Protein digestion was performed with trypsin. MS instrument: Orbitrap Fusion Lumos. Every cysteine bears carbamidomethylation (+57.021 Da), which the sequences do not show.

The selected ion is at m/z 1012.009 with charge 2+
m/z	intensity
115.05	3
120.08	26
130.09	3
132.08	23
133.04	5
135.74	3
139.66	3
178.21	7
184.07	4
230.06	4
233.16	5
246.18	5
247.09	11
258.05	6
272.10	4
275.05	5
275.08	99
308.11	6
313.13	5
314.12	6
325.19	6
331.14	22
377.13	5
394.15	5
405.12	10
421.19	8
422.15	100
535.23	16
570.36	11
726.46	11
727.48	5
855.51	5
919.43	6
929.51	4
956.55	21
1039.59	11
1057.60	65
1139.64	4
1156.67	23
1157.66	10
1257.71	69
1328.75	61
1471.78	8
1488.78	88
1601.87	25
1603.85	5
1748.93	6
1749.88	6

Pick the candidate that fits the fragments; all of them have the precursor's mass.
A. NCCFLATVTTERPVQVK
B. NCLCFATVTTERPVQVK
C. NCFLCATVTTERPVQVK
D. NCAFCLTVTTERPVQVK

Option: C; peptide: NCFLCATVTTERPVQVK. Matched b and y ions by option: 11 for A, 11 for B, 15 for C and 10 for D.

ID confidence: secure, 99%
Fragment ions:
246.18	y2
570.36	y5
726.46	y6
855.51	y7
956.55	y8
1057.60	y9
1156.67	y10
1257.71	y11
1328.75	y12
1488.78	y13
1601.87	y14
1748.93	y15
275.08	b2
422.15	b3
535.23	b4
130.09	y1-NH3
1039.59	y9-H2O
1139.64	y10-NH3
258.05	b2-NH3
405.12	b3-NH3
247.09	a2
394.15	a3
308.11	int. CF
325.19	int. PVQ
421.19	int. CFL
120.08	imm. F
133.04	imm. C(cam)